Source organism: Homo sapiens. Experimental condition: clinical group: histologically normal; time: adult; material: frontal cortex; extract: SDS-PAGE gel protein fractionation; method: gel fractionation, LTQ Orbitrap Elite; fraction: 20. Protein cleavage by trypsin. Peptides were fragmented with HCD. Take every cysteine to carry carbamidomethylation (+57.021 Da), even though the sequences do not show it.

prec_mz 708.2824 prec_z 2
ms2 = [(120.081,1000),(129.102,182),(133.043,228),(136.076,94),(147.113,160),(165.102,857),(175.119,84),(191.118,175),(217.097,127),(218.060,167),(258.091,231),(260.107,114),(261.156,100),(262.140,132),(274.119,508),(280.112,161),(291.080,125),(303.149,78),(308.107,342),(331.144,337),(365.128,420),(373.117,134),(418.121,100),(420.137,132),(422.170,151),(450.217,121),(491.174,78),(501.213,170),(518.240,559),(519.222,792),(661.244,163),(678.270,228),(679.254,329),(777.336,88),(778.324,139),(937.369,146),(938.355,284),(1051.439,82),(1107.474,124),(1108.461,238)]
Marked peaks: 147.113 = y1, 262.140 = y2, 422.170 = y3, 519.222 = y4, 679.254 = y5, 778.324 = y6, 938.355 = y7, 1051.439 = y8, 1108.461 = y9, 308.107 = b2, 365.128 = b3, 129.102 = y1-H2O, 501.213 = y4-H2O, 280.112 = a2, 218.060 = int(CG), 258.091 = int(CP), 260.107 = int(CV), 331.144 = int(CGL), 373.117 = int(PCN(+0.98)), 418.121 = int(CPC), 420.137 = int(CVC), 491.174 = int(CGLC), 120.081 = Imm-F, 133.043 = Imm-C(cam)
Top hit: FCGLCVCPCN(+0.98)K
Confidence: 99%
Modified residues: deamidation on N10; Chemical formula: C57H90N16O18S4; Bonds covered: 9 of 10; Protein's organism: Homo sapiens; Precursor neutral mass: 1414.550 Da; Residues whose order the peaks leave open: F1-C2